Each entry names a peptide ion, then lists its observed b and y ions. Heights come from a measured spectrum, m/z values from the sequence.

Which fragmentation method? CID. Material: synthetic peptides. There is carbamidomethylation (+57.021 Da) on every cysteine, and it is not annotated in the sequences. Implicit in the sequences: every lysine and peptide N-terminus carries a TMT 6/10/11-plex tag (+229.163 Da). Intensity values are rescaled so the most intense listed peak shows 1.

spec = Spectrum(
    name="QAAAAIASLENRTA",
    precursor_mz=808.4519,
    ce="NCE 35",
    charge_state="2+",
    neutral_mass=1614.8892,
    mzs=[347.204, 358.229, 429.266, 431.225, 461.247, 487.767, 500.303, 558.804, 571.340, 590.289, 594.323, 642.377, 703.373, 713.404, 755.461, 763.928, 790.405, 826.498, 861.442, 913.530, 974.527, 1026.615, 1045.564, 1116.601, 1155.657, 1187.638, 1258.675, 1269.700],
    intensities=[0.02, 0.42, 0.36, 0.02, 0.42, 0.02, 0.43, 0.01, 0.49, 0.07, 0.06, 0.75, 0.10, 0.67, 0.70, 1.00, 0.51, 0.35, 0.51, 0.21, 0.34, 0.09, 0.50, 0.52, 0.38, 0.44, 0.61, 0.06],
    ann=["y3", "b1", "b2", "y8++", "y4", "y9++", "b3", "y11++", "b4", "y5", "y12++", "b5", "y6", "b12++", "b6", "b13++", "y7", "b7", "y8", "b8", "y9", "b9", "y10", "y11", "b10", "y12", "y13", "b11"]
)

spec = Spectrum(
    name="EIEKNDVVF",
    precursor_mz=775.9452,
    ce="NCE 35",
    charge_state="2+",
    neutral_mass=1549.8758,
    mzs=[359.213, 472.297, 479.802, 536.824, 594.337, 601.339, 643.871, 693.406, 950.551, 1079.593, 1192.677],
    intensities=[0.03, 0.02, 0.02, 0.03, 1.00, 0.04, 0.37, 0.48, 0.03, 0.02, 0.03],
    ann=["b1", "b2", "b4++", "b5++", "b6++", "b3", "b7++", "b8++", "y6", "y7", "y8"]
)

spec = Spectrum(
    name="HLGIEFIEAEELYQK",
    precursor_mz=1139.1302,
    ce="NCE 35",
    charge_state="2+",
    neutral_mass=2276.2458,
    mzs=[367.229, 376.276, 480.313, 504.334, 520.311, 537.335, 584.832, 619.827, 620.350, 650.419, 667.398, 684.872, 749.393, 779.461, 780.482, 805.935, 814.424, 887.467, 899.477, 909.524, 926.530, 951.496, 1038.567, 1039.614, 1109.604, 1168.656, 1238.647, 1239.693, 1351.731, 1368.736, 1497.779, 1498.799, 1610.863, 1627.842, 1740.926, 1773.926, 1797.947, 1901.985, 1911.031],
    intensities=[0.37, 0.25, 0.43, 0.33, 0.01, 0.42, 0.03, 0.02, 0.05, 0.52, 0.51, 0.04, 0.11, 0.70, 0.69, 0.04, 0.03, 0.01, 0.06, 0.42, 0.57, 0.03, 0.31, 0.90, 0.76, 0.46, 0.75, 0.66, 0.48, 0.30, 0.34, 1.00, 0.38, 0.59, 0.12, 0.22, 0.71, 0.23, 0.42],
    ann=["b1", "y1", "b2", "y2", "b7++", "b3", "b8++", "y8++", "b9++", "b4", "y3", "b10++", "b11++", "b5", "y4", "b12++", "y11++", "b13++", "y13++", "y5", "b6", "b14++", "y6", "b7", "y7", "b8", "y8", "b9", "y9", "b10", "b11", "y10", "b12", "y11", "y12", "b13", "y13", "b14", "y14"]
)

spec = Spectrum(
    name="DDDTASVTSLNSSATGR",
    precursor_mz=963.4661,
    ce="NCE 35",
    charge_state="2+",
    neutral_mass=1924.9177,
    mzs=[333.188, 345.197, 404.225, 460.224, 491.257, 575.251, 578.289, 676.299, 692.332, 747.336, 805.416, 834.368, 892.448, 933.436, 993.496, 1034.484, 1092.564, 1121.516, 1179.596, 1234.600, 1250.634, 1348.643, 1351.681, 1435.675, 1466.708, 1522.707, 1581.735, 1593.744, 1694.792, 1751.813],
    intensities=[0.01, 0.12, 0.02, 0.39, 0.03, 0.98, 0.08, 0.14, 0.12, 0.19, 0.10, 0.18, 0.18, 0.28, 0.38, 0.13, 0.13, 0.07, 0.27, 0.09, 0.19, 0.09, 1.00, 0.04, 0.41, 0.02, 0.17, 0.03, 0.02, 0.08],
    ann=["y3", "b1", "y4", "b2", "y5", "b3", "y6", "b4", "y7", "b5", "y8", "b6", "y9", "b7", "y10", "b8", "y11", "b9", "y12", "b10", "y13", "b11", "y14", "b12", "y15", "b13", "y16", "b14", "b15", "b16"]
)

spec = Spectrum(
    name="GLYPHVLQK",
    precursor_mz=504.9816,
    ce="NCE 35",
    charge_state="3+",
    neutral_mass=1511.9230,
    mzs=[309.213, 358.747, 376.276, 399.229, 400.276, 448.763, 475.803, 563.339, 569.335, 617.418, 660.392, 716.487, 797.451],
    intensities=[0.01, 0.01, 0.15, 1.00, 0.35, 0.48, 0.04, 0.20, 0.11, 0.60, 0.07, 0.17, 0.07],
    ann=["y3++", "y4++", "y1", "b5++", "b2", "b6++", "y6++", "b3", "b8++", "y3", "b4", "y4", "b5"]
)

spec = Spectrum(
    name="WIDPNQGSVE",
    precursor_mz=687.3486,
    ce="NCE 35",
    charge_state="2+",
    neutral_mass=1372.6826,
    mzs=[247.129, 391.182, 519.241, 529.334, 644.361, 730.337, 845.364, 855.456, 983.515, 1040.536, 1127.568],
    intensities=[0.22, 0.22, 0.33, 0.78, 1.00, 0.44, 0.56, 0.56, 0.67, 0.22, 0.89],
    ann=["y2", "y4", "y5", "b2", "b3", "y7", "y8", "b5", "b6", "b7", "b8"]
)

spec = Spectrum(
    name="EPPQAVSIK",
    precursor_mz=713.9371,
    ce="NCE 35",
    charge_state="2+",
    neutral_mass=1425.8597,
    mzs=[359.213, 376.276, 456.266, 486.308, 489.360, 534.834, 576.392, 675.460, 681.377, 746.497, 752.414, 851.482, 874.556, 938.514, 971.609, 1051.599, 1068.661],
    intensities=[0.29, 0.12, 0.03, 0.06, 0.06, 1.00, 0.23, 0.11, 0.03, 0.10, 0.05, 0.07, 0.04, 0.03, 0.07, 0.04, 0.53],
    ann=["b1", "y1", "b2", "y7++", "y2", "y8++", "y3", "y4", "b4", "y5", "b5", "b6", "y6", "b7", "y7", "b8", "y8"]
)

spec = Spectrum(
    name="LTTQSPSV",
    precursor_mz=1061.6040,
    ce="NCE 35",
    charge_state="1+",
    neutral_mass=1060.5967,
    mzs=[343.254, 444.302, 517.262, 545.350, 673.408, 719.357, 760.440, 857.493, 944.525],
    intensities=[0.07, 0.10, 0.01, 0.12, 0.46, 0.03, 1.00, 0.02, 0.29],
    ann=["b1", "b2", "y5", "b3", "b4", "y7", "b5", "b6", "b7"]
)

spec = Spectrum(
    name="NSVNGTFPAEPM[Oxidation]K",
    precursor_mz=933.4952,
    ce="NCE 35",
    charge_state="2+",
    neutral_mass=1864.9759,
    mzs=[344.213, 376.276, 431.245, 459.252, 523.311, 530.314, 532.786, 620.364, 644.357, 668.842, 701.378, 718.376, 749.406, 761.892, 802.426, 820.444, 917.496, 949.494, 1046.547, 1064.565, 1117.584, 1165.612, 1222.634, 1246.627, 1336.677, 1435.745, 1490.715, 1522.777],
    intensities=[0.08, 0.19, 0.13, 0.03, 0.02, 0.22, 0.01, 0.82, 0.25, 0.02, 0.10, 0.02, 0.10, 0.02, 0.37, 0.03, 0.61, 0.63, 0.04, 0.18, 0.16, 0.04, 0.12, 1.00, 0.14, 0.03, 0.04, 0.04],
    ann=["b1", "y1", "b2", "y6++", "y2", "b3", "y7++", "y3", "b4", "y10++", "b5", "y11++", "y4", "y12++", "b6", "y5", "y6", "b7", "b8", "y7", "b9", "y8", "y9", "b10", "y10", "y11", "b12", "y12"]
)

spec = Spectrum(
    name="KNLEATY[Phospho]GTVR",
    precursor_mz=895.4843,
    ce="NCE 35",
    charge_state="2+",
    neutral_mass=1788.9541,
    mzs=[274.187, 375.235, 432.257, 507.821, 558.345, 587.428, 602.274, 675.286, 679.860, 701.471, 708.370, 758.894, 776.334, 808.428, 814.555, 943.598, 976.414, 1014.635, 1089.498, 1115.682, 1203.541, 1358.712, 1415.734, 1516.781, 1615.850],
    intensities=[0.05, 0.03, 0.09, 0.04, 0.07, 0.42, 0.13, 0.08, 0.05, 0.41, 0.07, 0.10, 0.18, 0.35, 0.36, 1.00, 0.10, 0.21, 0.23, 0.13, 0.38, 0.06, 0.04, 0.07, 0.22],
    ann=["y2", "y3", "y4", "b5++", "b6++", "b1", "y10++", "y5", "b7++", "b2", "b8++", "b9++", "y6", "b10++", "b3", "b4", "y8", "b5", "y9", "b6", "y10", "b7", "b8", "b9", "b10"]
)